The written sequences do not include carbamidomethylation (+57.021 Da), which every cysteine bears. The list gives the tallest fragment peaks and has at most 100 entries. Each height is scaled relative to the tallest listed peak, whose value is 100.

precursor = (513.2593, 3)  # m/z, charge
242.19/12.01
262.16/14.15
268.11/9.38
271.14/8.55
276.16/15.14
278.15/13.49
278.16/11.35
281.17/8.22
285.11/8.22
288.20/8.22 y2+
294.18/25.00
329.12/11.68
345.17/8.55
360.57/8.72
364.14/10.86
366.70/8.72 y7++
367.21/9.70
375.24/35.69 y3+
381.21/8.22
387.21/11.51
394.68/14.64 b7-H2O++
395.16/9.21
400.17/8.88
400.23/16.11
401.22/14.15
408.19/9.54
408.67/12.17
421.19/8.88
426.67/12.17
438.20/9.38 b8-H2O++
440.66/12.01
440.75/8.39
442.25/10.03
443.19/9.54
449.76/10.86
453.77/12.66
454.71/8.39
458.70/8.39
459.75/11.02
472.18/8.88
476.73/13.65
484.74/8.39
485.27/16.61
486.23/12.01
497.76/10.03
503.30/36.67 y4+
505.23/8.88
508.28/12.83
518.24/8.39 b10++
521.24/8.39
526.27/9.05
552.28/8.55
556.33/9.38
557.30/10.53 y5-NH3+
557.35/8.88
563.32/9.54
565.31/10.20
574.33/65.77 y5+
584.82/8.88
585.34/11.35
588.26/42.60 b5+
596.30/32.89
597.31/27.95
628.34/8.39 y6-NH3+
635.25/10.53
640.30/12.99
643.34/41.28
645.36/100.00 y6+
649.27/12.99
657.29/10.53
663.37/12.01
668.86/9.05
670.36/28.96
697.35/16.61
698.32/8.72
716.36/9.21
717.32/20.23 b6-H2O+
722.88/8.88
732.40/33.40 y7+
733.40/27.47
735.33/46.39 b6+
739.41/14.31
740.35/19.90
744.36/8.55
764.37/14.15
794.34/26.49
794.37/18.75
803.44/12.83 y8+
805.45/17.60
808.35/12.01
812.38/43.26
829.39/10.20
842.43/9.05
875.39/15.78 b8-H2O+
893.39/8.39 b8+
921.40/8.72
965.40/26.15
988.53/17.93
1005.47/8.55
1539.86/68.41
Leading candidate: KEQDSFASAAQSLR [very high, 99%]
Modifications: none
Elemental formula: C64H104N20O24
Calculated mass: 1536.7532 Da
Error: +1.8 ppm
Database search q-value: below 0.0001
From protein: Chemotaxis motB protein (CCNA_01644, A0A0H3C8L1)
Organism: Caulobacter vibrioides
Observed mass: 1536.756 Da

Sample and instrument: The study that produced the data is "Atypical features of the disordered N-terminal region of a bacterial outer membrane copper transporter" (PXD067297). The sample comes from Caulobacter vibrioides NA1000. Recorded for this sample: strain: NA1000; medium: PYE. For digestion, trypsin was used. Spectrometer: timsTOF Pro.